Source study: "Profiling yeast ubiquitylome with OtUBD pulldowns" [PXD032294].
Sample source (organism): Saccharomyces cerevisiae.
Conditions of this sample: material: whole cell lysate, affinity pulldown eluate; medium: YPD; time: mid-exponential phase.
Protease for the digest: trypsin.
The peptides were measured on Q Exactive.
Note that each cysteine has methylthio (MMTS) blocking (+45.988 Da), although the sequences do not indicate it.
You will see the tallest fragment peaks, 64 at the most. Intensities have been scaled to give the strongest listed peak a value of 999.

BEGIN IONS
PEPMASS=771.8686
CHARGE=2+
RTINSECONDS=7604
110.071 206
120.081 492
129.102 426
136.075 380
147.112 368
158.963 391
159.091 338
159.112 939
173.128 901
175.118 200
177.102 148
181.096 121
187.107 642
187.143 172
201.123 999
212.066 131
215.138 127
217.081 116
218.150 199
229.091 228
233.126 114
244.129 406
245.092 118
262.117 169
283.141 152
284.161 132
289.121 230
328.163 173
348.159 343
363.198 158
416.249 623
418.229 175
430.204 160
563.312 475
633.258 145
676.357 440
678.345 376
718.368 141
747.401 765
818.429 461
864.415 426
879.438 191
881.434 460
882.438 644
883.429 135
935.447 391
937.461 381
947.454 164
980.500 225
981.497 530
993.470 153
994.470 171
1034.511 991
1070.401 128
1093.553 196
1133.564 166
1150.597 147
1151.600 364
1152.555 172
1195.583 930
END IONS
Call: SIM[Oxidation]PYAWDFPTAK
Confidence: high, 99%
Modified residues: oxidation on M3
Precursor mass error: +0.1 ppm
Intensity explained: 39%
Bonds covered: 9 of 12
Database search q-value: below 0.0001
Protein match: Intermembrane lipid transfer protein VPS13 (VPS13, Q07878)
Residues: 2472-2484
Precursor neutral mass: 1541.723 Da
Order not shown by the fragments: S1-I2, P4-Y5, P10-T11
Annotation: 120.081 is imm F; 129.102 is y1-H2O; 136.075 is imm Y; 147.112 is y1; 159.091 is imm W; 173.128 is a2; 201.123 is b2; 218.150 is y2; 284.161 is b3-CH4SO; 348.159 is b3; 416.249 is y4; 563.312 is y5; 678.345 is y6; 864.415 is y7; 935.447 is y8; 1195.583 is y10